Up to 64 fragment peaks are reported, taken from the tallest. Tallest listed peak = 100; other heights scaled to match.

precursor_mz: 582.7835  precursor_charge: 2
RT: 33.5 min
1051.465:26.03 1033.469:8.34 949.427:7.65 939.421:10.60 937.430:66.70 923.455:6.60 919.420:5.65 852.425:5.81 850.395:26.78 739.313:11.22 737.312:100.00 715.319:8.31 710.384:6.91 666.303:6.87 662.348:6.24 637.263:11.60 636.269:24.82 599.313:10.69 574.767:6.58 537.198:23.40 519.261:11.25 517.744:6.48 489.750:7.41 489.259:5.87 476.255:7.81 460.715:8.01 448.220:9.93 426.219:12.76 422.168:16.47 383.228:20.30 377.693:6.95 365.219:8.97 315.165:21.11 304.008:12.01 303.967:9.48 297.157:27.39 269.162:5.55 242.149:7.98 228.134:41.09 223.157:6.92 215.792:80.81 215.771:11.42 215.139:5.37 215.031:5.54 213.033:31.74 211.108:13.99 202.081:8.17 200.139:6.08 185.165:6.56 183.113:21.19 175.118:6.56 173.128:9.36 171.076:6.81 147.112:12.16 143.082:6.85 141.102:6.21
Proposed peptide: INSITVDN(+0.98)C(+57.02)K
Estimated confidence: 99%
Other possibilities: none
Mods: deamidation on N8 and carbamidomethylation on C9
Formula: C47H81N13O19S
Precursor mass error: +2.8 ppm
Bonds covered: 8 of 9
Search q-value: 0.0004
Protein: Adenylyl cyclase-associated protein 1 (CAP1, Q3SYV4)
Protein positions: 364-373
Taxon: Bos taurus
Assigned peaks: 147.112 [y1] | 422.168 [y3] | 537.198 [y4] | 636.269 [y5] | 737.312 [y6] | 850.395 [y7] | 937.430 [y8] | 1051.465 [y9] | 228.134 [b2] | 315.165 [b3] | 919.420 [y8-H2O] | 1033.469 [y9-H2O] | 211.108 [b2-NH3] | 297.157 [b3-H2O] | 200.139 [a2] | 202.081 [int(NS)] | 215.139 [int(IT)]

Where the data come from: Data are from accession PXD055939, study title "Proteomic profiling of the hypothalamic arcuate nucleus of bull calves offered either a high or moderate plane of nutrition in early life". The material is from Bos taurus. Recorded for this sample: material: hypothalamic arcuate nucleus. Digestion was done with trypsin. Instrument: Q Exactive HF (fragmentation by HCD).